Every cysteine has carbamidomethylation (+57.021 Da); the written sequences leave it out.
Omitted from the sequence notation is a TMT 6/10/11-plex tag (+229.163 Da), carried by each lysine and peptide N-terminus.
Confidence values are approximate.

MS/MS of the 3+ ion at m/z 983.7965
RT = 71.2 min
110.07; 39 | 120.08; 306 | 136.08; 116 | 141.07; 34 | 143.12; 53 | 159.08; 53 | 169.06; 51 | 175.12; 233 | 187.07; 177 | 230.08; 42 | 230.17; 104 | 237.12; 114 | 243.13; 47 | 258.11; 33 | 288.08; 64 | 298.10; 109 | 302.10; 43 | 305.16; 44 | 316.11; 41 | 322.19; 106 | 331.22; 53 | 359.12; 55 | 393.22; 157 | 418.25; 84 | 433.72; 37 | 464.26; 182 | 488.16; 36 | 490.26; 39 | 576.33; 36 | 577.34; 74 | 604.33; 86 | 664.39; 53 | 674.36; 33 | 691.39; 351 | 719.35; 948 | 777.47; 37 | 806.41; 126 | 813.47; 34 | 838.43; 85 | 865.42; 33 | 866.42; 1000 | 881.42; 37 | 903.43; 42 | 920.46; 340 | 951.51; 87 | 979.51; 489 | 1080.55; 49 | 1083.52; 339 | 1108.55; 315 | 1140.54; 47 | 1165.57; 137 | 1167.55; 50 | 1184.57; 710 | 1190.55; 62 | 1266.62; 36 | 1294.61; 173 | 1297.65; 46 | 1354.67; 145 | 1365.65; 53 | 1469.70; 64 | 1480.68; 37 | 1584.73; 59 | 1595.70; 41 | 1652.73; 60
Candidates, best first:
  TSWDFIEGEADDGITYNDNLAAFR	0.99
Mods: only the fixed ones
Formula: C128[13C]4H190N31[15N]O45
Calculated monoisotopic mass: 2948.3667 Da
Precursor mass error: +0.3 ppm
Cleavages seen: 23 of 23
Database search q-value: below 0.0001
Protein: 2-Hydroxyacid oxidase 2 (Hao2, Q9NYQ2)
Protein positions: 20-43
Species: Mus musculus
Neutral mass: 2948.368 Da
Peak assignments:
110.07; 39 <?> | 120.08; 306 <immonium F> | 136.08; 116 <immonium Y> | 141.07; 34 <?> | 143.12; 53 <?> | 159.08; 53 <int. EG-CO> | 169.06; 51 <int. EG-H2O> | 175.12; 233 <y(1)> | 187.07; 177 <int. EG> | 230.08; 42 <int. ND> | 230.17; 104 <cleaved tag> | 237.12; 114 <?> | 243.13; 47 <int. IE> | 258.11; 33 <int. GEA> | 288.08; 64 <int. DDG> | 298.10; 109 <int. EGE-H2O> | 302.10; 43 <int. ADD> | 305.16; 44 <y(2)-NH3> | 316.11; 41 <int. EGE> | 322.19; 106 <y(2)> | 331.22; 53 <b(1)> | 359.12; 55 <int. ADDG> | 393.22; 157 <y(3)> | 418.25; 84 <b(2)> | 433.72; 37 <?> | 464.26; 182 <y(4)> | 488.16; 36 <?> | 490.26; 39 <?> | 576.33; 36 <a(3)> | 577.34; 74 <y(5)> | 604.33; 86 <b(3)> | 664.39; 53 <?> | 674.36; 33 <y(6)-NH3> | 691.39; 351 <y(6)> | 719.35; 948 <b(4)> | 777.47; 37 <?> | 806.41; 126 <y(7)> | 813.47; 34 <?> | 838.43; 85 <a(5)> | 865.42; 33 <?> | 866.42; 1000 <b(5)> | 881.42; 37 <?> | 903.43; 42 <y(8)-NH3> | 920.46; 340 <y(8)> | 951.51; 87 <a(6)> | 979.51; 489 <b(6)> | 1080.55; 49 <a(7)> | 1083.52; 339 <y(9)> | 1108.55; 315 <b(7)> | 1140.54; 47 <?> | 1165.57; 137 <b(8)> | 1167.55; 50 <y(10)-NH3> | 1184.57; 710 <y(10)> | 1190.55; 62 <?> | 1266.62; 36 <a(9)> | 1294.61; 173 <b(9)> | 1297.65; 46 <y(11)> | 1354.67; 145 <y(12)> | 1365.65; 53 <b(10)> | 1469.70; 64 <y(13)> | 1480.68; 37 <b(11)> | 1584.73; 59 <y(14)> | 1595.70; 41 <b(12)> | 1652.73; 60 <b(13)>

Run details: The sample was sourced from Mus musculus. Conditions of this sample: strain: C57BL/6N; sex: male and female mixed in TMT set. Enzymatic digestion was performed using trypsin. Instrument: Orbitrap Exploris 240 (fragmentation by HCD).